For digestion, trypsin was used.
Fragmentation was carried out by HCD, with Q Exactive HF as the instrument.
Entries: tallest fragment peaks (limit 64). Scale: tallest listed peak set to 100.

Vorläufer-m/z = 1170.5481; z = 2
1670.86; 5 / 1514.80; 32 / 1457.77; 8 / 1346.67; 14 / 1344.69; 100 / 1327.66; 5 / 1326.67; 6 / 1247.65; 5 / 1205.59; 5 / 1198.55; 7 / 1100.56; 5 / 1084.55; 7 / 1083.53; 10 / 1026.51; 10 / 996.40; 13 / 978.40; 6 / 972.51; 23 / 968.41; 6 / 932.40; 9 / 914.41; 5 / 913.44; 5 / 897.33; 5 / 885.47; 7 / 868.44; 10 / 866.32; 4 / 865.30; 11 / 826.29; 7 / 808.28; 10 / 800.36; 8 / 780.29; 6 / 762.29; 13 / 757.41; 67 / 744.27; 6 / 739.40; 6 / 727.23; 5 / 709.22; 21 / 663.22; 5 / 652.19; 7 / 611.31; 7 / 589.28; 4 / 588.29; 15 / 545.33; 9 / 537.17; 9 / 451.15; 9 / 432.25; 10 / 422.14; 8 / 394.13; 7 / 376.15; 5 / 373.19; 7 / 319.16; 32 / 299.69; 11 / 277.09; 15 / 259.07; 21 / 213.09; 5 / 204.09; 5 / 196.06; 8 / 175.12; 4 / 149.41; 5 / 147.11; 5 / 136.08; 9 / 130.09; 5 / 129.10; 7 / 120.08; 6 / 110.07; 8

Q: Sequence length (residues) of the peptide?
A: Its length is 21 residues.

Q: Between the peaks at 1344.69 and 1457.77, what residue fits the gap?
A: A residue mass of 113.08, that of leucine or isoleucine (L/I), matches the observed gap of 113.08.

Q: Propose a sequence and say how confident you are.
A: EM(ox)YDDGVGLPFQSQPDLIGDK, probability 99%

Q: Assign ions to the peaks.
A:
147.11	y1
319.16	y3
432.25	y4
545.33	y5
757.41	y7
885.47	y8
972.51	y9
1100.56	y10
1344.69	y12
1457.77	y13
1514.80	y14
277.09	b2
727.23	b6
826.29	b7
996.40	b9
129.10	y1-H2O
130.09	y1-NH3
739.40	y7-H2O
868.44	y8-NH3
1083.53	y10-NH3
1326.67	y12-H2O
1327.66	y12-NH3
213.09	b2-CH4SO
259.07	b2-H2O
376.15	b3-CH4SO
422.14	b3-H2O
537.17	b4-H2O
652.19	b5-H2O
709.22	b6-H2O
808.28	b7-H2O
865.30	b8-H2O
932.40	b9-CH4SO
978.40	b9-H2O
968.41	a9
373.19	internal PFQ
451.15	internal YDDG
611.31	internal PDLIGD
120.08	F immonium
136.08	Y immonium

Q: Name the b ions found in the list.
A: b2, b6, b7 and b9.

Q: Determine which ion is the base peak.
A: m/z 1344.69 is y12: the last 12 residues (PFQSQPDLIGDK), charge 1+.